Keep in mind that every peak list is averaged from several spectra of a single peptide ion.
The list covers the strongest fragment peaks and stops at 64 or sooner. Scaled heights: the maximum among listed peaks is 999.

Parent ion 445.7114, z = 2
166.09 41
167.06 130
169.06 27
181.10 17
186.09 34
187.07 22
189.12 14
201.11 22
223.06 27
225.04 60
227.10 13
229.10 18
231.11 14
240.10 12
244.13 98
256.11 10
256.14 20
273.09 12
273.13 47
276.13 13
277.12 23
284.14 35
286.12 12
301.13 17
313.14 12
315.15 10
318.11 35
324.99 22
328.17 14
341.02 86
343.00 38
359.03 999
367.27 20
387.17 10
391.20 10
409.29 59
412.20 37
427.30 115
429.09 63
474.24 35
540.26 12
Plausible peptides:
  ANPWQQF: fairly confident, 90%
Modifications: none; Elemental formula: C42H55N11O11; Explained intensity: 6%; Backbone bonds with an ion: 2 of 6; Species: Escherichia coli
Ion assignments: 166.09 [y1]; 186.09 [b2]; 276.13 [y2-H2O]; 277.12 [y2-NH3]; 169.06 [b2-NH3]

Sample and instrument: Sample source (organism): Escherichia coli. Peptide fragmentation: HCD.